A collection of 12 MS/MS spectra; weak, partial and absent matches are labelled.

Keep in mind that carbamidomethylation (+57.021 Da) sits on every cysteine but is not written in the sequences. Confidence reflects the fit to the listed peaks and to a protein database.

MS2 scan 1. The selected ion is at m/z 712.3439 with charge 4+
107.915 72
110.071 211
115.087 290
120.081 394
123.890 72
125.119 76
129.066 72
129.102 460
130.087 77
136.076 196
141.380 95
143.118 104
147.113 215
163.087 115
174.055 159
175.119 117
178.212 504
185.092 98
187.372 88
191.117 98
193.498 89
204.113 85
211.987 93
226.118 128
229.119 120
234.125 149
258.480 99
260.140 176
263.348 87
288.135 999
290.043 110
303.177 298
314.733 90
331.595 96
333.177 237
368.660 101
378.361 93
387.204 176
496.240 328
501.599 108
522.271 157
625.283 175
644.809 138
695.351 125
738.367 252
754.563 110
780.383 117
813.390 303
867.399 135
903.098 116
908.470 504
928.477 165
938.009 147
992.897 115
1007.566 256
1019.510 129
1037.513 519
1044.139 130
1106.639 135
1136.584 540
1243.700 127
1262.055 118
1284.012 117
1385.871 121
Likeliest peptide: none found
Measured neutral mass: 2845.346 Da

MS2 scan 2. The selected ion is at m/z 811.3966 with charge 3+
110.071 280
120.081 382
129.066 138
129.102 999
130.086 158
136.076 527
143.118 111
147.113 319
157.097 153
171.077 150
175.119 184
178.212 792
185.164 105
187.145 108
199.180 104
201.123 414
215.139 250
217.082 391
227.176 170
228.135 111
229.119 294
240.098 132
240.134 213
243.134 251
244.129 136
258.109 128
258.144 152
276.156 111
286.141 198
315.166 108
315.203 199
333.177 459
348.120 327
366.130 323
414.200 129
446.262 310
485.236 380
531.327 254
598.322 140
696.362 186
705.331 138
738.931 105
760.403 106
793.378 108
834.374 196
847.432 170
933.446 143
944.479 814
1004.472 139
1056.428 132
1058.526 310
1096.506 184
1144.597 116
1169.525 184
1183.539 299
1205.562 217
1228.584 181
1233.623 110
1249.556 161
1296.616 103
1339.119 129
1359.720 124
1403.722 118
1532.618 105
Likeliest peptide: not identified
Measured neutral mass: 2431.168 Da

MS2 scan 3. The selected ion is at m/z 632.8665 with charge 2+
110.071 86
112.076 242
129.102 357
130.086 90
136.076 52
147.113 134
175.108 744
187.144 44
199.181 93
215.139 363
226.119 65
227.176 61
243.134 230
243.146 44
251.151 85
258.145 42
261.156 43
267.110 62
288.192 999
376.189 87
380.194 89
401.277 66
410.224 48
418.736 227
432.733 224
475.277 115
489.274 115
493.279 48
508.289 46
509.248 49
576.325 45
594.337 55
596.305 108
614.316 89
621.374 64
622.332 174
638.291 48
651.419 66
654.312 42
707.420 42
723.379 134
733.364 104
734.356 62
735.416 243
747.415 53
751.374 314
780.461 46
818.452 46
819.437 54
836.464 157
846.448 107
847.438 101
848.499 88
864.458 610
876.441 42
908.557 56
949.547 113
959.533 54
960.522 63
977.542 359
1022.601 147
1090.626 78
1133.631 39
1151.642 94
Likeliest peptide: IKT(+79.97)LTNILLR (moderate, 70%); alternatively IKTLT(+79.97)NILLR (very weak, 20%)
Measured neutral mass: 1263.718 Da
Ions assigned, assuming the first: 376.189 [b6++], 432.733 [b7++], 489.274 [b8++], 576.325 [y9++], 723.379 [a6+], 733.364 [b6-H2O+], 734.356 [b6-NH3+], 751.374 [b6+], 836.464 [a7+], 846.448 [b7-H2O+], 847.438 [b7-NH3+], 864.458 [b7+], 949.547 [a8+], 959.533 [b8-H2O+], 960.522 [b8-NH3+], 977.542 [b8+], 1090.626 [b9+], 1133.631 [y9-H2O+], 1151.642 [y9+]

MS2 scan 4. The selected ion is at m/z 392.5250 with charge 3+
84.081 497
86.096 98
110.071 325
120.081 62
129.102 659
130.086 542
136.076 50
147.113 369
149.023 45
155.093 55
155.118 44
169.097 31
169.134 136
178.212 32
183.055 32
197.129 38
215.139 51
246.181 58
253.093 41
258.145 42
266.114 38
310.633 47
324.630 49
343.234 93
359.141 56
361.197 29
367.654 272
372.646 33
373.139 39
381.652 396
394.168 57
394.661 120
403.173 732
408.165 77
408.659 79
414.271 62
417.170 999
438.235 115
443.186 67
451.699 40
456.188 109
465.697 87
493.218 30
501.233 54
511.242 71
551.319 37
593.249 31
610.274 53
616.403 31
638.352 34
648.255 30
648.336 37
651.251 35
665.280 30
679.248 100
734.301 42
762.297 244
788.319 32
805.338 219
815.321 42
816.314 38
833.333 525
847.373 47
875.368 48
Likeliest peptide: KLENY(+79.97)TTVK (strong, 85%)
Mass error: -8.8 ppm; Measured neutral mass: 1174.553 Da
Ions assigned: 84.081 [immonium K-NH3], 86.096 [immonium L/I], 129.102 [y1-H2O+], 130.086 [y1-NH3+], 136.076 [immonium Y], 147.113 [y1+], 246.181 [y2+], 343.234 [a3+], 394.168 [y6-H2O++], 394.661 [y6-NH3++], 403.173 [y6++], 465.697 [b7++], 788.319 [y6-NH3+], 805.338 [y6+]

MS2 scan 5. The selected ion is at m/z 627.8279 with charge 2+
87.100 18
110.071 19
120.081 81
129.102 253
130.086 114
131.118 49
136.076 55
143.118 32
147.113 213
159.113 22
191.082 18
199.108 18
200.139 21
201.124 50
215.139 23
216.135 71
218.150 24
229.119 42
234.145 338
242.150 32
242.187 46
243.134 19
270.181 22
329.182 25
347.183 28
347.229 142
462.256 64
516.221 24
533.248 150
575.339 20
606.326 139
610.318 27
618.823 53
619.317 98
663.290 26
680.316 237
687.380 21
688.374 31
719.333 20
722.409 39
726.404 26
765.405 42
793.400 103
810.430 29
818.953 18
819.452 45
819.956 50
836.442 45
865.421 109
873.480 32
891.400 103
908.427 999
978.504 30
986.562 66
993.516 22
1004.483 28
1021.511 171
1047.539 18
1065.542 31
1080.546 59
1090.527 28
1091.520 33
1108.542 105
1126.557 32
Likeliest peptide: KLT(+79.97)MSGIPLSK (weak, 55%); alternatively KLTMS(+79.97)GIPLSK (weak, 40%)
Measured neutral mass: 1253.641 Da
Ions assigned, assuming the first: 129.102 [y1-H2O+], 130.086 [y1-NH3+], 147.113 [y1+], 201.124 [int LS], 216.135 [y2-H2O+], 234.145 [y2+], 242.187 [b2+], 270.181 [y5-H2O++], 347.229 [y3+], 618.823 [precursor-H2O++], 619.317 [precursor-NH3++], 891.400 [b8-NH3+], 908.427 [b8+], 993.516 [a9+], 1004.483 [b9-NH3+], 1021.511 [b9+], 1080.546 [a10+], 1090.527 [b10-H2O+], 1091.520 [b10-NH3+], 1108.542 [b10+], 1126.557 [y10+]

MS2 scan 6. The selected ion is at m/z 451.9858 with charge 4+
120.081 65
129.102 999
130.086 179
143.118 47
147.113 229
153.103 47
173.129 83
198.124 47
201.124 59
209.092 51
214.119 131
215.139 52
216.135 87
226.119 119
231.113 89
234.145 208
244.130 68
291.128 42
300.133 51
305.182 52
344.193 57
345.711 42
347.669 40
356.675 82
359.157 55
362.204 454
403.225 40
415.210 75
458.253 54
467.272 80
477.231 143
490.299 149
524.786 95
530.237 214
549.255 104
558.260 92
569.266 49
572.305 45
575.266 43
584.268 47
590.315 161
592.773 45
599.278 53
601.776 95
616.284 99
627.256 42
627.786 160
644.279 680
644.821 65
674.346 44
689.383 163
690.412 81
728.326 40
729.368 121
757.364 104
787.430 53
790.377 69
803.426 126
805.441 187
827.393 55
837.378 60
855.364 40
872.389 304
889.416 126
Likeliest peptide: unidentified
Measured neutral mass: 1803.914 Da

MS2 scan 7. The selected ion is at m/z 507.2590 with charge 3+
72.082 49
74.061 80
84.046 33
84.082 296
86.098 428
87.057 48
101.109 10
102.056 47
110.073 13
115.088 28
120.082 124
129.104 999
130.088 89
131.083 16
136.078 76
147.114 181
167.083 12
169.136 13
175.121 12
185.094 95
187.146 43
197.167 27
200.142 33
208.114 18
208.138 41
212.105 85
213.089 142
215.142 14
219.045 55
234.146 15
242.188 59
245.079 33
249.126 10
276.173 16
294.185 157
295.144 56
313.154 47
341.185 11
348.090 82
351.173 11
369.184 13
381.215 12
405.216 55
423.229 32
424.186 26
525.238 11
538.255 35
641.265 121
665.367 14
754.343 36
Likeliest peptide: no reliable match
Measured neutral mass: 1518.755 Da

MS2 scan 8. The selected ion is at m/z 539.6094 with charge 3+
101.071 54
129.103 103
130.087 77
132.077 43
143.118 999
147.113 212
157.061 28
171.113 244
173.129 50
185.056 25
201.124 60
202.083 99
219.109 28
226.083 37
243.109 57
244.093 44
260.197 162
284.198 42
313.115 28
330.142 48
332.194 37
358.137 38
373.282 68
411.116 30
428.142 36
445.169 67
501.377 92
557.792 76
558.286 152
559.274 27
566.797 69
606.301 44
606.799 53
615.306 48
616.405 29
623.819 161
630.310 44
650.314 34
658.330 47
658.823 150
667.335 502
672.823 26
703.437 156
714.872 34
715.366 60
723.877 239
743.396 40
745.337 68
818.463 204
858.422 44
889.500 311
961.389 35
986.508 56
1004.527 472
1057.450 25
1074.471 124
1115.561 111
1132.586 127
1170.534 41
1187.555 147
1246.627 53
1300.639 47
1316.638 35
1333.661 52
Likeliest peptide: no peptide assigned
Measured neutral mass: 1615.806 Da

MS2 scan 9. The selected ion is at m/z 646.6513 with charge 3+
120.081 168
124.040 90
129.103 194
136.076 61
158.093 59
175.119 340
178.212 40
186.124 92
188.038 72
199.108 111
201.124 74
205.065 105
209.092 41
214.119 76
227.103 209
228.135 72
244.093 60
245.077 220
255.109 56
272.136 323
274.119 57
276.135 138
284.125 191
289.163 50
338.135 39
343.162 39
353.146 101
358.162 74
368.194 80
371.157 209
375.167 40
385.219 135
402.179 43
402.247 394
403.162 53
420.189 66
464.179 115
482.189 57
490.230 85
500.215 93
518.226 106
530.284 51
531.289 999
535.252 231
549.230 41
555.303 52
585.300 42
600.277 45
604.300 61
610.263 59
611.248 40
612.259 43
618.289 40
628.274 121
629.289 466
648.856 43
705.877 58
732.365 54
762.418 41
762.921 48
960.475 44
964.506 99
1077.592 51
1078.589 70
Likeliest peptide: unidentified
Measured neutral mass: 1936.932 Da

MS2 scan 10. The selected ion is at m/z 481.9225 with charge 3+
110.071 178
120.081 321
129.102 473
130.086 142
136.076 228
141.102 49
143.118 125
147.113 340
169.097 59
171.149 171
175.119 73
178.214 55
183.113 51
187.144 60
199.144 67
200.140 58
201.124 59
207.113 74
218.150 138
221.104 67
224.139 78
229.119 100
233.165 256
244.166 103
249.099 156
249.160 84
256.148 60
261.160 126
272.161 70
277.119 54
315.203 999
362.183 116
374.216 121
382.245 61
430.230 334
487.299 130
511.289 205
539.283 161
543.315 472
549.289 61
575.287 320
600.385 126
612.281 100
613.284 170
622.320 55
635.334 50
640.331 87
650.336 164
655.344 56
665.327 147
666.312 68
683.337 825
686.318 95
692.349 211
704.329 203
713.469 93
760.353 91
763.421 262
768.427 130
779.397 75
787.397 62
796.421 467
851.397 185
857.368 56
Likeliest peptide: unidentified
Measured neutral mass: 1442.746 Da

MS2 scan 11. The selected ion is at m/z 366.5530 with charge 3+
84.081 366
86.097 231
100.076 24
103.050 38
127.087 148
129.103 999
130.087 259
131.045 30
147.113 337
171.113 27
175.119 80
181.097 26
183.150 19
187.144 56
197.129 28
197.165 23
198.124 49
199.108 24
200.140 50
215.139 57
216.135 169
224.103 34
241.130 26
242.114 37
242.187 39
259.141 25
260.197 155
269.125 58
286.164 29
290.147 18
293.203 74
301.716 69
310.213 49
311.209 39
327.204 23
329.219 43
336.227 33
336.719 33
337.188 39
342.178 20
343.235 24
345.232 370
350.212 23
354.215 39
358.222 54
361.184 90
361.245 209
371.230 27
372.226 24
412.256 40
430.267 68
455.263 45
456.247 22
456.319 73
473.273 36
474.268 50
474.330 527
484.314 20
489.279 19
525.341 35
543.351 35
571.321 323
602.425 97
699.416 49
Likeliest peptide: none found
Measured neutral mass: 1096.637 Da

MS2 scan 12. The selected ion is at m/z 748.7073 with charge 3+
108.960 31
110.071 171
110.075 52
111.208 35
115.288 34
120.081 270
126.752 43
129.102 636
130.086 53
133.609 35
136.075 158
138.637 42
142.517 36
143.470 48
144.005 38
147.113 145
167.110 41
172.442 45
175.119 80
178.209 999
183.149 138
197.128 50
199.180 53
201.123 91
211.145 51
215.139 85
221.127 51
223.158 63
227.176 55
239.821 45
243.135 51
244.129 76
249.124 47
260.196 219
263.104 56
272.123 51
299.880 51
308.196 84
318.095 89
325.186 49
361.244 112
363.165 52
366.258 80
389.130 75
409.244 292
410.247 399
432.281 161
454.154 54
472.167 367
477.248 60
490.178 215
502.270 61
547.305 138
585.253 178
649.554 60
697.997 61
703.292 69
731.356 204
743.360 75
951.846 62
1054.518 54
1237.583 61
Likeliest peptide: no reliable match
Measured neutral mass: 2243.100 Da

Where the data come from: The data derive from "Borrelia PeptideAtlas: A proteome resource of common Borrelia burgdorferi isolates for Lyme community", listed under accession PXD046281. The sample material stems from Borreliella burgdorferi. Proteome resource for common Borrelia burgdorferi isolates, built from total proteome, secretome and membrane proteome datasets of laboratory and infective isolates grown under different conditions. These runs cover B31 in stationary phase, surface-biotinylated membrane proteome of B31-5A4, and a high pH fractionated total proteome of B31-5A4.